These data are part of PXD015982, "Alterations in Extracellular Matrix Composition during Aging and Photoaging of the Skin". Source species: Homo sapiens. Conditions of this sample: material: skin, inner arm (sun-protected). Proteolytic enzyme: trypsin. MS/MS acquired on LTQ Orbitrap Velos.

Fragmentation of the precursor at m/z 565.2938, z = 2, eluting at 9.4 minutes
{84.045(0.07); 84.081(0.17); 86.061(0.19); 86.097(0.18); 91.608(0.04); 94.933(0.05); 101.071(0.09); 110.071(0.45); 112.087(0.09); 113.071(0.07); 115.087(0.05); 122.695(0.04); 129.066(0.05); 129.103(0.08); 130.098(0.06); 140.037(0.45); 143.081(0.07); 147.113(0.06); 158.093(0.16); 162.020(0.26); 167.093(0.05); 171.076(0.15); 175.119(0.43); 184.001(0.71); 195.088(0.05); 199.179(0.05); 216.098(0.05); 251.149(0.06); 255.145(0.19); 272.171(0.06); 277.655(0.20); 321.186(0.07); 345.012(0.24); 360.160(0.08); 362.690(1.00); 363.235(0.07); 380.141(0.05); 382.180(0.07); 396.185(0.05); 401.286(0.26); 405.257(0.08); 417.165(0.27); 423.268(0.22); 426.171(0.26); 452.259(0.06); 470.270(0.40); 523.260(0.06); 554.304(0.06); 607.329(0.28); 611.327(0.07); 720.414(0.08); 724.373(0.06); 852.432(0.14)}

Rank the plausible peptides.
NTGHLHPTPR
Confidence: 98%

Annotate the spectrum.
immonium L/I	86.097
immonium H	110.071
immonium R-NH3	112.087
y(1)-NH3	158.093
y(1)	175.119
b(2)	216.098
y(2)-NH3	255.145
y(2)	272.171
y(4)-H2O	452.259
y(4)	470.270
b(5)	523.260
y(5)	607.329
y(6)	720.414

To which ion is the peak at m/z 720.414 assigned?
Peak at m/z 720.414, assigned y(6): the last 6 residues (LHPTPR), charge 1+.

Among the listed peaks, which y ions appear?
y1, y2, y4, y5 and y6.

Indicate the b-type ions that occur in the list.
b2 and b5.